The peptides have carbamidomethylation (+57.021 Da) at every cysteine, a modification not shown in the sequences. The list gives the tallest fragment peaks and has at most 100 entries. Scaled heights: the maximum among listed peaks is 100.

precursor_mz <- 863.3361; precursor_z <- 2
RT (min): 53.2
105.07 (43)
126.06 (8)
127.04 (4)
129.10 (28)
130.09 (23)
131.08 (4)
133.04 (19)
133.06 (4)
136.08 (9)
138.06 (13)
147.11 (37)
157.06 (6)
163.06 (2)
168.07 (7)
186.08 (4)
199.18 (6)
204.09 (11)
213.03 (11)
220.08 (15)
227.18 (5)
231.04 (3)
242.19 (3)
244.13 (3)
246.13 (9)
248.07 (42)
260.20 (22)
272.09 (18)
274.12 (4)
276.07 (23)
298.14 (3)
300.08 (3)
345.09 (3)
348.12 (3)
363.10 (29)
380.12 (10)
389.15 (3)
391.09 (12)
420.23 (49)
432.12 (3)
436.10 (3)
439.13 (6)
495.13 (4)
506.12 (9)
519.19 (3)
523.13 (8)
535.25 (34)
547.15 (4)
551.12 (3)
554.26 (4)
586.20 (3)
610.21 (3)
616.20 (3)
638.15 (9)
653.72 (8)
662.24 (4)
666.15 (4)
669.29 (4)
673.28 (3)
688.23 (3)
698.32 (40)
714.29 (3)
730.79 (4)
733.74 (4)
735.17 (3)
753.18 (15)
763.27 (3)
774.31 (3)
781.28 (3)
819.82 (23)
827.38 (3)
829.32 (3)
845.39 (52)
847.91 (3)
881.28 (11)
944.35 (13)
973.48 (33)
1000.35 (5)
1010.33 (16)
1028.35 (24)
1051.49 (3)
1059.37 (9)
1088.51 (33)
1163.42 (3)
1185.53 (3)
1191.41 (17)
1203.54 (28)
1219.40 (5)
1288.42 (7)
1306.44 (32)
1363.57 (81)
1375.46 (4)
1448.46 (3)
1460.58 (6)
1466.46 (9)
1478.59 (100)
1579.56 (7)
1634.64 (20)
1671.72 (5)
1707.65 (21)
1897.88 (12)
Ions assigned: 147.11: y1, 260.20: y2, 420.23: y3, 535.25: y4, 698.32: y5, 845.39: y6, 973.48: y7, 1088.51: y8, 1203.54: y9, 1363.57: y10, 1478.59: y11, 819.82: y12²⁺, 248.07: b2, 363.10: b3, 523.13: b4, 638.15: b5, 753.18: b6, 881.28: b7, 1028.35: b8, 1191.41: b9, 1306.44: b10, 653.72: b10²⁺, 1466.46: b11, 733.74: b11²⁺, 1579.56: b12, 129.10: y1-H2O, 130.09: y1-NH3, 242.19: y2-H2O, 827.38: y6-H2O, 1185.53: y9-H2O, 673.28: y10-H2O²⁺, 1460.58: y11-H2O, 730.79: y11-H2O²⁺, 345.09: b3-H2O, 735.17: b6-H2O, 1010.33: b8-H2O, 1288.42: b10-H2O, 1448.46: b11-H2O, 220.08: a2, 495.13: a4, 1000.35: a8, 1163.42: a9, 244.13: int DK, 246.13: int CL-CO, 274.12: int CL, 276.07: int CD, 389.15: int DCL, 391.09: int DCD, 436.10: int CDC, 439.13: int YDC, 506.12: int DCDD, 519.19: int CDDK, 551.12: int CDCD, 554.26: int DKFY, 586.20: int FYDC, 133.04: C(cam) immonium, 136.08: Y immonium
Best match: SCDCDDKFYDCLK (99%)
Modified residues: only the fixed ones
Monoisotopic mass: 1724.6480 Da
Bond coverage: 12 of 12
Measured neutral mass: 1724.658 Da
Order not fixed by the main ion series: none

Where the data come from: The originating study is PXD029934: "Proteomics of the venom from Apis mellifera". The origin of the sample is Apis mellifera. Sample conditions: material: crude venom. The protease used was trypsin. Spectra were acquired on Q Exactive HF-X.